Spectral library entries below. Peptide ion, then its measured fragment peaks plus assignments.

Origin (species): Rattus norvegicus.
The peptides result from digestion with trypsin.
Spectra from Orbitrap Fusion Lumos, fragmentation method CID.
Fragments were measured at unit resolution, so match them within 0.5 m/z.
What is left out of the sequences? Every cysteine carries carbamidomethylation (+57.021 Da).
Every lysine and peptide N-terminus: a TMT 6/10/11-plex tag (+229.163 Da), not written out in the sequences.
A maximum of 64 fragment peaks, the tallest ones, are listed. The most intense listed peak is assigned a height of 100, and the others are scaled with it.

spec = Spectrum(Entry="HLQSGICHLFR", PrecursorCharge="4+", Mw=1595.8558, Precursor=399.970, ms2=[(175.21,4,"y1"),(230.11,8),(240.81,4),(242.14,4),(249.24,11),(286.79,13,"y4++"),(290.85,10),(298.12,4),(301.21,5),(304.80,37,"b3++"),(322.16,28,"y2"),(323.20,7),(329.19,10),(339.23,6,"a1"),(343.46,15),(344.99,6),(348.26,5),(355.30,6),(357.93,7),(367.25,77,"b1"),(368.24,12,"b1 isotope"),(372.19,17),(373.17,16),(376.40,21),(377.37,14),(379.07,56),(382.27,11),(384.12,5),(385.08,6),(386.10,7),(388.33,29),(391.34,20),(394.24,19),(395.52,7),(410.93,8),(419.17,6),(423.53,6),(426.12,9),(433.37,13,"b6++"),(435.23,35,"y3"),(436.27,10,"y3 isotope"),(441.85,6),(452.03,26,"y7++"),(452.83,8),(460.23,5),(460.97,4),(480.30,20,"b2"),(481.16,7,"b2 isotope"),(486.40,4),(489.30,7),(495.40,100,"y8++"),(496.38,12),(499.45,7),(509.01,5),(513.36,12,"b7++"),(517.00,6),(541.59,5),(550.59,32),(551.24,20),(551.87,5),(559.49,9,"y9++"),(572.26,13,"y4"),(581.91,10,"b8++"),(732.29,5,"y5")])
Estimated probability: 0.99

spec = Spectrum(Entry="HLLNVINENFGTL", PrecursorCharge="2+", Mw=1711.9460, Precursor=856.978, ms2=[(536.33,11),(581.89,11),(592.91,26),(624.83,11),(638.86,14),(698.46,18),(712.43,77,"b10++"),(732.63,19),(740.96,21),(746.52,11),(761.68,13),(768.65,15),(770.41,11),(777.51,21),(782.63,100),(791.43,69,"b12++"),(794.44,15,"y7"),(799.91,17),(803.76,16),(806.56,28,"b5"),(809.44,12),(810.88,14),(815.39,15),(819.25,12),(823.63,22),(825.10,16),(828.57,12),(830.39,12),(831.14,14),(832.20,12),(835.46,37),(837.65,11),(839.07,50),(840.83,32),(842.04,14),(844.47,31),(845.32,11),(846.18,15),(848.15,75,"prec-H2O++"),(878.21,11),(919.57,35,"b6"),(920.33,14),(922.06,12),(925.36,19),(927.62,23),(932.89,11),(938.69,14),(943.27,21),(952.53,11),(958.35,21),(959.45,12),(962.09,17),(981.69,12),(1013.23,12),(1015.78,22),(1020.24,22),(1033.56,11,"b7"),(1043.31,11),(1089.60,12),(1091.91,11),(1104.88,12),(1162.75,19,"b8"),(1184.83,52),(1276.65,14,"b9")])
Estimated probability: 0.99

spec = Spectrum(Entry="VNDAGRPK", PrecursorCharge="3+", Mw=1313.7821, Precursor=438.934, ms2=[(230.18,5),(237.15,2),(285.17,2),(306.70,1),(376.21,3,"y1"),(379.33,100,"y5++"),(407.28,4),(417.19,2),(418.03,1),(420.95,2),(421.86,11,"b6++"),(423.14,3),(424.21,1),(427.37,1),(429.60,1),(430.36,4),(432.72,2),(433.35,2),(473.32,14,"y2"),(474.33,2,"y2 isotope"),(479.39,3),(486.25,2),(493.78,1),(543.51,3),(557.23,2),(558.29,41,"b3"),(559.20,7,"b3 isotope"),(570.38,2),(578.77,13),(579.48,11),(580.50,4),(599.27,1),(629.35,2),(648.35,2),(686.35,1),(702.30,1),(703.45,1),(718.38,2),(719.33,5),(720.37,6),(721.33,3),(722.33,1),(723.37,2)])
Estimated probability: 0.99

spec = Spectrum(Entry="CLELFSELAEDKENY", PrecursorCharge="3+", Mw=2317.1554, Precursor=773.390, ms2=[(296.10,5,"y2"),(425.15,5,"y3"),(446.84,12,"b5++"),(489.37,6),(517.18,9),(545.96,28,"b7-H2O++"),(554.92,14,"b7++"),(588.27,25),(588.92,8),(601.39,5),(602.39,19,"b8-H2O++"),(611.56,81,"b8++"),(632.23,69,"b3"),(644.99,10),(647.11,100,"b9++"),(669.17,6),(675.18,28),(682.69,5),(698.48,8),(701.50,16),(707.47,9),(711.63,33,"b10++"),(713.45,39),(716.51,7),(717.38,9,"a4"),(731.38,8),(745.37,11,"b4"),(755.75,6),(758.51,7),(761.77,15),(764.52,5),(782.38,7,"y4"),(794.48,6),(845.35,7),(846.37,8),(859.15,19),(892.49,12,"b5"),(893.52,7,"b5 isotope"),(897.49,14,"y5"),(898.42,8,"y5 isotope"),(901.75,17),(915.59,8),(916.38,6),(917.51,12),(918.47,5),(947.76,72,"b12++"),(948.63,9),(972.30,5),(987.82,5),(1009.45,5,"y6-NH3"),(1012.30,100,"b13++"),(1013.17,6),(1026.47,17,"y6"),(1027.51,5,"y6 isotope"),(1069.72,59),(1070.61,10),(1080.81,18),(1081.71,5),(1097.54,8,"y7"),(1108.57,18,"b7"),(1109.56,8,"b7 isotope"),(1143.73,8),(1144.81,5),(1221.64,8,"b8")])
Estimated probability: 0.99

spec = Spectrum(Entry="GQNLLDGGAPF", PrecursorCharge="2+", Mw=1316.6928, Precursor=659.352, ms2=[(263.15,38,"y2"),(334.11,1),(376.24,2),(442.60,1),(492.75,4),(507.99,3),(528.26,8),(539.29,5),(540.30,2),(543.07,1),(543.99,2),(563.17,4,"y6"),(572.07,2),(576.94,2),(601.00,1),(607.37,1),(610.37,10),(611.36,7),(612.23,3),(628.22,1),(633.60,6),(634.34,4),(641.30,1),(642.26,1),(650.36,3,"prec-H2O++"),(683.18,11),(683.89,4),(709.56,2),(710.39,2),(718.20,1),(719.07,9),(754.42,4),(755.41,8,"b5"),(800.32,3),(870.42,2),(889.39,1),(984.51,3,"b8"),(1037.61,1),(1054.67,1),(1055.56,100,"b9"),(1056.57,4,"b9 isotope")])
Estimated probability: 0.99

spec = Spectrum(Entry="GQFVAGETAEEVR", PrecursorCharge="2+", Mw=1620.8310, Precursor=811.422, ms2=[(274.18,30,"y2"),(287.25,10,"b1"),(387.24,10,"a2"),(403.27,13,"y3"),(415.25,23,"b2"),(501.29,7),(510.31,6),(534.34,16,"a3"),(536.82,13),(562.32,50,"b3"),(563.23,5,"b3 isotope"),(603.38,8,"y5"),(630.28,5),(633.42,16,"a4"),(646.30,8),(660.35,5),(661.37,69,"b4"),(688.32,6),(692.39,14),(704.41,44,"y6"),(710.34,5),(720.71,6),(732.41,56,"b5"),(733.42,6,"b5 isotope"),(745.72,5),(747.32,10),(748.31,6),(749.52,5),(758.00,6),(761.23,5),(762.38,5),(765.56,7),(775.42,5),(778.57,6),(779.81,40),(781.04,8),(788.44,5),(789.51,49,"b6"),(790.49,14,"b6 isotope"),(793.43,35),(794.64,14),(799.38,5),(802.56,81,"prec-H2O++"),(833.38,5,"y7"),(890.46,45,"y8"),(918.46,64,"b7"),(961.49,71,"y9"),(962.37,6,"y9 isotope"),(1001.50,5,"b8-H2O"),(1019.55,22,"b8"),(1060.56,42,"y10"),(1090.59,25,"b9"),(1207.66,41,"y11"),(1219.64,46,"b10"),(1320.70,7,"a11"),(1335.64,10,"y12"),(1348.71,100,"b11"),(1392.67,16),(1447.76,27,"b12"),(1463.74,19),(1464.79,37),(1465.78,32),(1467.75,26),(1492.76,5)])
Estimated probability: 0.99